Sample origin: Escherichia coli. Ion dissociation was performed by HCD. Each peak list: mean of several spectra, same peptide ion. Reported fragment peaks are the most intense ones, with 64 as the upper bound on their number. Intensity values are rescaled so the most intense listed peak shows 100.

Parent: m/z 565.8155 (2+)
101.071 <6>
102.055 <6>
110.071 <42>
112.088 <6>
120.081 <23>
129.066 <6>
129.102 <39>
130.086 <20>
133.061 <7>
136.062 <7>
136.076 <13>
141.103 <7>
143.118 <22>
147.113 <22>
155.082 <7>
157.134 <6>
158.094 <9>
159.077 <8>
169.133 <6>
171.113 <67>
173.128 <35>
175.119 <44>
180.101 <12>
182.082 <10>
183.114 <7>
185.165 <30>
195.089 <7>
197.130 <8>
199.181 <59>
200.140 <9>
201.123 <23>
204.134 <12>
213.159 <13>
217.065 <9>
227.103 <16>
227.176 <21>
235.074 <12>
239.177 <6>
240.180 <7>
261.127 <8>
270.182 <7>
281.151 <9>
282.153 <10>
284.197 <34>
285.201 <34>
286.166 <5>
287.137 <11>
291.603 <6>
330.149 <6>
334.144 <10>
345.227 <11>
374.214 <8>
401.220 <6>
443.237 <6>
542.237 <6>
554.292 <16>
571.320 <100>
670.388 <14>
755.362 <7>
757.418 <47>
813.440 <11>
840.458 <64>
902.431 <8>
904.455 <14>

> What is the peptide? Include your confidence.
LIM(+15.99)SVPEVAR
Reliability: very high, 99%

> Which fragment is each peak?
- 175.119: y1
- 345.227: y3
- 571.320: y5
- 286.166: y5²⁺
- 670.388: y6
- 757.418: y7
- 904.455: y8
- 227.176: b2
- 374.214: b3
- 158.094: y1-NH3
- 554.292: y5-NH3
- 840.458: y8-CH4SO
- 443.237: b4-H2O
- 199.181: a2
- 334.144: int(M(+15.99)SV)
- 102.055: imm E
- 112.088: imm R-NH3

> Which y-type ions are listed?
y1, y3, y5, y6, y7 and y8.

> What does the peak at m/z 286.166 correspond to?
m/z 286.166 is assigned as y5²⁺, that is, the last 5 residues (PEVAR), charge 2+.

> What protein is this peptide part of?
Cation efflux system protein CusA (cusA, P38054), residues 595 to 604.

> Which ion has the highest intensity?
m/z 571.320 is labelled y5, which refers to the last 5 residues (PEVAR), charge 1+.